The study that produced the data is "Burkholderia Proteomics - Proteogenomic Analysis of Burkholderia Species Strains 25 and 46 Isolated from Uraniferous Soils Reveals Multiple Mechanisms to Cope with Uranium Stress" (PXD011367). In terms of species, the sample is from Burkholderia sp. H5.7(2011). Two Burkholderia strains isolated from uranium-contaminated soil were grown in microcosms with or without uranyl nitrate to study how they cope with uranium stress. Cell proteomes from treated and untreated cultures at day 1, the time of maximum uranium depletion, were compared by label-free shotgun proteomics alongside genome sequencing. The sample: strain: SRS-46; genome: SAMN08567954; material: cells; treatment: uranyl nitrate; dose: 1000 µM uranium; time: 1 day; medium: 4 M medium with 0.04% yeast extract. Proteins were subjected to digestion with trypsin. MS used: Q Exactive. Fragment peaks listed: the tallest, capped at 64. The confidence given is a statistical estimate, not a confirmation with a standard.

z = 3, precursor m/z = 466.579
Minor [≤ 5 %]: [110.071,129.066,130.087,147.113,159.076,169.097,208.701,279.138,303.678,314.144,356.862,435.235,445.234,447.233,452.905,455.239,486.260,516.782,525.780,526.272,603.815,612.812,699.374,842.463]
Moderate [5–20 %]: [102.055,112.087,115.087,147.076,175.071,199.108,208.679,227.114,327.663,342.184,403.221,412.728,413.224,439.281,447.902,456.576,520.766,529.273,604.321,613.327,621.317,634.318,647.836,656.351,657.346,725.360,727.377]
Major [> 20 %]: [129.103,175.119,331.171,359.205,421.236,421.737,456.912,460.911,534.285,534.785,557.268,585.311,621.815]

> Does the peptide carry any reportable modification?
No modification to report.

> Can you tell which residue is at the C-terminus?
Arginine (R).

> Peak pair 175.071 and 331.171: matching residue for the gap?
A gap of 156.100 fits arginine (R), residue mass 156.101.

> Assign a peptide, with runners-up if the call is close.
1. SSRPEPAASRPSR	confident

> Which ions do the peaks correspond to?
y1 175.12
y3 359.21
y8(2+) 421.24
y10(2+) 534.29
b2 175.07
b3 331.17
b5 557.27
b5(2+) 279.14
b6(2+) 327.66
b7 725.36
y5-NH3 585.31
y6-NH3 656.35
y7-NH3 727.38
y8-NH3(2+) 412.73
y11-NH3(2+) 603.82
b3-NH3 314.14
a2 147.08
a5 529.27
parent-NH3(3+) 460.91
internal-AS 159.08
internal-PA 169.10
immonium E 102.06
immonium R-NH3 112.09
y8(2+) M+1 421.74

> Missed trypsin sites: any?
No.

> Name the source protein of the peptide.
GTP cyclohydrolase 1 (folE, A0A1B4PX20, Burkholderia cepacia), residues 5 to 17 (not unique: other genes encoding it, 1).

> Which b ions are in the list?
b2, b3, b5, b6 and b7.

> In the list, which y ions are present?
y1, y3, y8 and y10.